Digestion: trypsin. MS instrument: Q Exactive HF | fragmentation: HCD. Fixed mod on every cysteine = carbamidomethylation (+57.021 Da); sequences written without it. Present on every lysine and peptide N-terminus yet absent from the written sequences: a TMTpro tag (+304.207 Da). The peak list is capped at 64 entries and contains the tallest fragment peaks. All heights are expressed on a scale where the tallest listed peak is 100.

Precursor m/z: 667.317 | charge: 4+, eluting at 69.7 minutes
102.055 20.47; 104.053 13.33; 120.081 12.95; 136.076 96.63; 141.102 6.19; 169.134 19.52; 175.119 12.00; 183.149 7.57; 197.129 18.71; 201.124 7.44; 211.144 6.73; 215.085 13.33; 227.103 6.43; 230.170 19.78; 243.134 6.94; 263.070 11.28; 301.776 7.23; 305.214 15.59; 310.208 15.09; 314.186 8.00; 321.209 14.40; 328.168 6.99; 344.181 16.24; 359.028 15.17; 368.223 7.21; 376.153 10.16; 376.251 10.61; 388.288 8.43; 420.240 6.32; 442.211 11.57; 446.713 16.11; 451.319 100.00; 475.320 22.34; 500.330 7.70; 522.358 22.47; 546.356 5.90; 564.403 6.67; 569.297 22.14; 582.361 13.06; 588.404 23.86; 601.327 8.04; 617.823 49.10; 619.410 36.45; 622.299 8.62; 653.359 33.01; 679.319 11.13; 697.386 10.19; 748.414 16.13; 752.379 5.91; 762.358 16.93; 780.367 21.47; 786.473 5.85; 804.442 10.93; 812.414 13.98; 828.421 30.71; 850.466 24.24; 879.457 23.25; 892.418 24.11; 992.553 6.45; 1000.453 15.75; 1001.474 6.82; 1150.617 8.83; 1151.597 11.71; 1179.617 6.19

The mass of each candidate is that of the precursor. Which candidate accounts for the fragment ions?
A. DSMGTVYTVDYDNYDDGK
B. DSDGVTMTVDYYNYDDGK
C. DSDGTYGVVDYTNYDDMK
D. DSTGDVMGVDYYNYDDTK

It's C: DSDGTYGVVDYTNYDDMK. b and y ions matched in the spectrum: 2 for A, 4 for B, 9 for C and 4 for D.

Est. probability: 0.99
Peak identities:
ion	m/z
M immonium	104.053
Y immonium	136.076
cleaved tag	305.214
b1	420.240
y1	451.319
y2	582.361
b3	622.299
b4	679.319
y3	697.386
b5-H2O	762.358
b5	780.367
y4	812.414
b7	1000.453